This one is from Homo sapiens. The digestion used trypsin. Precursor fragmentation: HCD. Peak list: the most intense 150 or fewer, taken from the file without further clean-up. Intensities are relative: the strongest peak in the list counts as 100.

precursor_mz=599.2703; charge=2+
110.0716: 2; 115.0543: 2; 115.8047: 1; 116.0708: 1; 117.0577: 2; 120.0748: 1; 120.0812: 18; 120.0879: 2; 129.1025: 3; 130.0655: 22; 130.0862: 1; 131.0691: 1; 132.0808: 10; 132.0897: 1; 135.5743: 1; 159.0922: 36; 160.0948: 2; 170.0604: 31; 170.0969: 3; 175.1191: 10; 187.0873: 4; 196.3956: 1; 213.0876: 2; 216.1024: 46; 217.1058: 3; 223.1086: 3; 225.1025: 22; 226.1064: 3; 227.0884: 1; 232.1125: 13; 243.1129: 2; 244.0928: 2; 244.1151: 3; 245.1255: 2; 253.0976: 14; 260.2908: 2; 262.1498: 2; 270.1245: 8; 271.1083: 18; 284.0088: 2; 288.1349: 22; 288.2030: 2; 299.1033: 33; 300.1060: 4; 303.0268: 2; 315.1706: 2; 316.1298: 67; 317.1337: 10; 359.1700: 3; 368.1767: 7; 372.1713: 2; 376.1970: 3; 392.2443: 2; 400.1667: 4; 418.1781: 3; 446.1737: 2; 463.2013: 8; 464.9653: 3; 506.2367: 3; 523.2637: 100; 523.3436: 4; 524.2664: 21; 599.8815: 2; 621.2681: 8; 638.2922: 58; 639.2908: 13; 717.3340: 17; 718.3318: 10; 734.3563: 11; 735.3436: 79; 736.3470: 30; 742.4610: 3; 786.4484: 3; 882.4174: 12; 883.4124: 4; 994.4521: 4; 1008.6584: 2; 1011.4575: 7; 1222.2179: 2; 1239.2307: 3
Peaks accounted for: 175.1191 y1+ +R, 262.1498 y2+ +S, 376.1970 y3+ +N, 523.2637 y4+ +F, 638.2922 y5+ +N[Deamidated], 735.3436 y6+ +P, 368.1767 y6++, 882.4174 y7+ +F, 1011.4575 y8+ +E, 506.2367 y8++, 316.1298 b2+ +WE, 463.2013 b3+ +F, 245.1255 y2-NH3+, 359.1700 y3-NH3+, 621.2681 y5-NH3+, 717.3340 y6-H2O+, 288.1349 a2+, 213.0876 internal PN[Deamidated], 120.0812 F immonium, 159.0922 W immonium, 160.0948 W immonium isotope, 317.1337 b2+ isotope, 524.2664 y4+ isotope, 639.2908 y5+ isotope, 718.3318 y6-H2O+ isotope, 736.3470 y6+ isotope
Ranked matches:
* WEFPN[Deamidated]FNSR - 99%
Modified residues: deamidation on N5; Elemental formula: C56H72N14O16; Precursor error: +0.8 ppm; Intensity explained: 63%; From protein: FAST kinase domain-containing protein 4 (TBRG4, Q969Z0); Organism: Homo sapiens; Precursor neutral mass: 1196.526 Da